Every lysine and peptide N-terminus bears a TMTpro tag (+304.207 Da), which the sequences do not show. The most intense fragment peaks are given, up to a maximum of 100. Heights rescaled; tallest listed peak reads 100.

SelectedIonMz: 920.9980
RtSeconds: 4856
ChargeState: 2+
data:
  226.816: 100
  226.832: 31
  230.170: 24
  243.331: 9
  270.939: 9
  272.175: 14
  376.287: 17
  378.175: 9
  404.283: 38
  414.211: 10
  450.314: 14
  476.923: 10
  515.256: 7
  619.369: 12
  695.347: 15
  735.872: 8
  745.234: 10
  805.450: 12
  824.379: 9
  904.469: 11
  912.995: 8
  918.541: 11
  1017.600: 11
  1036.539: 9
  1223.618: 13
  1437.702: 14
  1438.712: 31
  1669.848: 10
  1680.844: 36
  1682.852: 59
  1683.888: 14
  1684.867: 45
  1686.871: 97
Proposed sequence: VSQWLVEYTQQR
Chance of being right: 99%
Modified residues: only the fixed ones
Neutral mass: 1839.981 Da
Order taken from the database: S2-Q3, Y8-R12
Marked peaks:
a1	376.287
b1	404.283
y3-NH3	414.211
y4-NH3	515.256
b3	619.369
y5	695.347
b4	805.450
y6	824.379
b5	918.541
b6	1017.600
y8	1036.539
y11	1437.702

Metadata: The protein sample was treated with trypsin for digestion. Mass spectrometer: Orbitrap Fusion Lumos.